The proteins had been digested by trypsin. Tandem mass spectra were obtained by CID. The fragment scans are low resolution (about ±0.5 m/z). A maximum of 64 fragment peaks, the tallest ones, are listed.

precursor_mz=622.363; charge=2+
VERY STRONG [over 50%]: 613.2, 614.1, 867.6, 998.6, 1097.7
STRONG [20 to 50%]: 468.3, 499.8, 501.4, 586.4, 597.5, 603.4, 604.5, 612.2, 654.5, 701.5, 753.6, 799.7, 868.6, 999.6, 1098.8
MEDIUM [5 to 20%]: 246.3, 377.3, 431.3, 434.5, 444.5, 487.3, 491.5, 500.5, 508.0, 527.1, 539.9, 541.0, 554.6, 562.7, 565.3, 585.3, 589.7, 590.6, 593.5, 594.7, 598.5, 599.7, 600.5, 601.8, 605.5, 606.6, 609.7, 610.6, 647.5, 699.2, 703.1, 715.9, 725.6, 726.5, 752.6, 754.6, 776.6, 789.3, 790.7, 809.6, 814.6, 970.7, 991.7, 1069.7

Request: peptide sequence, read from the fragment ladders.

With m/z 622.363 and charge 2+, the precursor has a neutral mass of 1242.711 Da.

Take water plus a proton (19.018) as the start and read the y series from the C-terminus:
y2 246.3: +227.3 = a gap that could be A + R, or K/Q + V, or L/I + N
y3 377.3: +131.0 = M
y5 590.6: +213.3 = a gap that could be G + R, or N + V
y6 647.5: +56.9 = G
y7 776.6: +129.1 = E
The whole peptide (MH+) lies 467.1 above the last y ion, matching a gap of unknown composition

For the b series, read from the N-terminus and start from a proton (1.007):
b? 468.3: +467.3 = a gap of unknown composition
b? 597.5: +129.2 = E
b? 654.5: +57.0 = G
b? 753.6: +99.1 = V
b? 867.6: +114.0 = N
b? 998.6: +131.0 = M
b? 1097.7: +99.1 = V
Remainder from the last b ion to MH+ minus water: 128.0 = K/Q

Result: [467.3]EGVNMV(K/Q), incomplete where a mass is shown.

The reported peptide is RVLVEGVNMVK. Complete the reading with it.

- RVLV: calculated 467.322, observed 467.3
Calculated mass 1242.712 Da; observed 1242.711 Da.

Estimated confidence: 99%
Peak labels:
246.3 → y2
377.3 → y3
468.3 → b4
590.6 → y5
597.5 → b5
598.5 → b5 iso1
613.2 → p-H2O++
647.5 → y6
654.5 → b6
753.6 → b7
754.6 → b7 iso1
776.6 → y7
867.6 → b8
868.6 → b8 iso1
998.6 → b9
999.6 → b9 iso1
1069.7 → y10-H2O or a10
1097.7 → b10
1098.8 → b10 iso1